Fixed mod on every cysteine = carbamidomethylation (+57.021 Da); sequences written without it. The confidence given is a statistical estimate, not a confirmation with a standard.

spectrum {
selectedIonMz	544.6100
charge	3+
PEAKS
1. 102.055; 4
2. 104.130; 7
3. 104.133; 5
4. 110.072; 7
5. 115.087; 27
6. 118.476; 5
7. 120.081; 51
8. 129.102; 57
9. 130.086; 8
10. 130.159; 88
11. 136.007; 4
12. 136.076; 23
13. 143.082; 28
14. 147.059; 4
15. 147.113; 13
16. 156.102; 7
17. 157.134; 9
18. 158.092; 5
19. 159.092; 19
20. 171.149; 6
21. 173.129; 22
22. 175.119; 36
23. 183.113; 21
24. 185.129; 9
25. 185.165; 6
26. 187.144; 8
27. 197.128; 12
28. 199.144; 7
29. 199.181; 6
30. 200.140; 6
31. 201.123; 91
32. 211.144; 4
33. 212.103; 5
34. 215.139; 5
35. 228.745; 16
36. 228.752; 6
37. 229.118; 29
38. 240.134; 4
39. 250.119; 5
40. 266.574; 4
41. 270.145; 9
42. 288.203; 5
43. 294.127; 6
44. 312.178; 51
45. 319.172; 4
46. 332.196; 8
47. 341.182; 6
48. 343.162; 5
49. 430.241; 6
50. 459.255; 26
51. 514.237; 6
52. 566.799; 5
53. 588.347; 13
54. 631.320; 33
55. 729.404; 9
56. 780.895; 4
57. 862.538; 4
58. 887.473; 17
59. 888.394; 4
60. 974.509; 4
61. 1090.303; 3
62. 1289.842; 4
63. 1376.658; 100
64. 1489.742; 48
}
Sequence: AALDECLRDGVIGSR
Reliability: near certain, 99%
PTMs: only the fixed ones
Precursor mass error: -0.9 ppm
Explained intensity: 30%
Precursor neutral mass: 1630.808 Da
Interpreted peaks: 102.055 [imm(E)] | 115.087 [a2] | 143.082 [b2] | 158.092 [y1-NH3] | 175.119 [y1] | 319.172 [y3] | 430.241 [y8²⁺] | 566.799 [y10²⁺] | 588.347 [y6] | 631.320 [y11²⁺] | 780.895 [y14²⁺] | 1376.658 [y12] | 1489.742 [y13]

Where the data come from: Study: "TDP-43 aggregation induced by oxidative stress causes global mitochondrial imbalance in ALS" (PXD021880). Sample from Mus musculus. The protease here was trypsin. Acquisition instrument: Q Exactive HF. These are deconvoluted peaks, so an ion of higher charge, the precursor included, can appear at its 1+ m/z.